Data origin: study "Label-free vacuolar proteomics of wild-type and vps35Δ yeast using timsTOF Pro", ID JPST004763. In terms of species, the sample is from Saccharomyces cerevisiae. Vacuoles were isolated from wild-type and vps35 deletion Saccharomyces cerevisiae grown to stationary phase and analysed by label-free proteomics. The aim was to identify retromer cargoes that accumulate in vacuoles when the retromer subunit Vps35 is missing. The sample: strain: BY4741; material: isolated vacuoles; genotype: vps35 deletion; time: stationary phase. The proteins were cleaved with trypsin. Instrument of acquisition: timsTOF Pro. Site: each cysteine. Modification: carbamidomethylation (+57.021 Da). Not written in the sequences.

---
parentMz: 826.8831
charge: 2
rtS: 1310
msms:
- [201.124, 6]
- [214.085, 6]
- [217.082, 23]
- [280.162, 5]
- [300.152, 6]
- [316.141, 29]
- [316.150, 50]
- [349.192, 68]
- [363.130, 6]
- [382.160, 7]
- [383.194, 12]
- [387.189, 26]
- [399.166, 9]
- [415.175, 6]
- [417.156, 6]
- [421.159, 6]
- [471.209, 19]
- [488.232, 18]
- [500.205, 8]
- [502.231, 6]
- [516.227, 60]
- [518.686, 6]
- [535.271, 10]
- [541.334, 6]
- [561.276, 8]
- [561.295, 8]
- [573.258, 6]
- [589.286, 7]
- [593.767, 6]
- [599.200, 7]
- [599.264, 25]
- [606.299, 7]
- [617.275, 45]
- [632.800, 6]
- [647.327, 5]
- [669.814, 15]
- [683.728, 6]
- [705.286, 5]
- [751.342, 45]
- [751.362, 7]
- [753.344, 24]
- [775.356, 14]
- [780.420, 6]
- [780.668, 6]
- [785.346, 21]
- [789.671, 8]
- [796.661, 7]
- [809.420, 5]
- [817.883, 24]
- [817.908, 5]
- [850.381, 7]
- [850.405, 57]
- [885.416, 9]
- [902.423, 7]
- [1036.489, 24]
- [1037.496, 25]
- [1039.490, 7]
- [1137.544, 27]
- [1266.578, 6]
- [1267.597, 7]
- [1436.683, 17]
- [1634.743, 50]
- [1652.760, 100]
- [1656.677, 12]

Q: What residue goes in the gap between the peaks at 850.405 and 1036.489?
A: With a residue mass of 186.079, tryptophan (W) matches the gap of 186.084.

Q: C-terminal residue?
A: That is lysine (K).

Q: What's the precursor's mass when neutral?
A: Subtract 1.00728 from the m/z and multiply the result by 2: 1651.752 Da.

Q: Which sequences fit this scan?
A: SEVAETWVDTWMAK
Assignment confidence: 99%

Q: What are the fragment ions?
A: 201.124 y2-NH3, 217.082 b2, 316.150 b3, 349.192 y3, 387.189 b4, 488.232 a5, 502.231 int TWVD, 516.227 b5, 535.271 y4, 599.264 b6-H2O, 617.275 b6, 751.342 y6, 785.346 b7-H2O, 817.883 precursor-H2O(2+), 850.405 y7, 902.423 b8, 1036.489 y8, 1037.496 y8 iso1, 1137.544 y9, 1266.578 y10, 1436.683 y12, 1652.760 precursor

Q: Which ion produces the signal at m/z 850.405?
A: m/z 850.405 represents y7, namely the last 7 residues (VDTWMAK), charge 1+.

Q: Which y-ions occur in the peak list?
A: y3, y4, y6, y7, y8, y9, y10 and y12.